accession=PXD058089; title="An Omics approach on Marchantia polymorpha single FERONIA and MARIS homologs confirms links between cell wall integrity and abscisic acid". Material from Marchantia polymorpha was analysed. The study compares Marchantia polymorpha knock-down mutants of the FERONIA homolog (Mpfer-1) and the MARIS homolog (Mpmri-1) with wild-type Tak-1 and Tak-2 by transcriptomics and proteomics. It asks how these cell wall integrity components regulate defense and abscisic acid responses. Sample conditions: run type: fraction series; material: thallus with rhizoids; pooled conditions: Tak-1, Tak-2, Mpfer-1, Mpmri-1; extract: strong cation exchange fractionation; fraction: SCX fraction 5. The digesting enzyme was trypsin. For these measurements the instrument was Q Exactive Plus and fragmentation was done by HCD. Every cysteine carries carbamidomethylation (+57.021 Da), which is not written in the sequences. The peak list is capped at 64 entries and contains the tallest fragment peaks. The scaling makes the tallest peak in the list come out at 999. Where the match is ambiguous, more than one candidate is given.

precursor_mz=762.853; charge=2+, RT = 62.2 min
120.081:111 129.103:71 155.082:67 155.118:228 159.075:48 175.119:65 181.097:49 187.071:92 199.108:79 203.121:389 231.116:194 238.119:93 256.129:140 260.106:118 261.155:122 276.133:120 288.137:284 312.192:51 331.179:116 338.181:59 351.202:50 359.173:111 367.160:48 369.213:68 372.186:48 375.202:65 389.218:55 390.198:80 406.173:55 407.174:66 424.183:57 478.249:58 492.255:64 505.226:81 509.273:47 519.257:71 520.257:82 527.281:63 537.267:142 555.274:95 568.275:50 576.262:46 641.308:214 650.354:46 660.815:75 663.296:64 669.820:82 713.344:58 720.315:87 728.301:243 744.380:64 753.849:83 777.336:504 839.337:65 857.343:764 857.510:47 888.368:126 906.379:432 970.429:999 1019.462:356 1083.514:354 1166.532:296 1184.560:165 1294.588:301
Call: VMGAFLEGGSADENK
Assignment confidence: 0.99
Runners-up: none
PTMs: none | Chemical formula: C64H101N17O24S | Matched intensity: 45% | Cleavages seen: 12 of 14 | Observed mass: 1523.691 Da | Stretches of unproven order: V1-M2, N14-K15
Matched peaks:
mz,ion
120.08,imm. F
129.10,y1-H2O
203.12,a2
231.12,b2
260.11,int. MGA
261.16,y2
276.13,int. GAF
288.14,b3
331.18,a4
359.17,b4
372.19,y3-H2O
389.22,int. GAFL
390.20,y3
407.17,int. MGAF
505.23,y4
576.26,y5
663.30,y6
720.32,y7
753.85,precursor-H2O^2
777.34,y8
888.37,y9-H2O
906.38,y9
1019.46,y10
1166.53,y11
1294.59,y13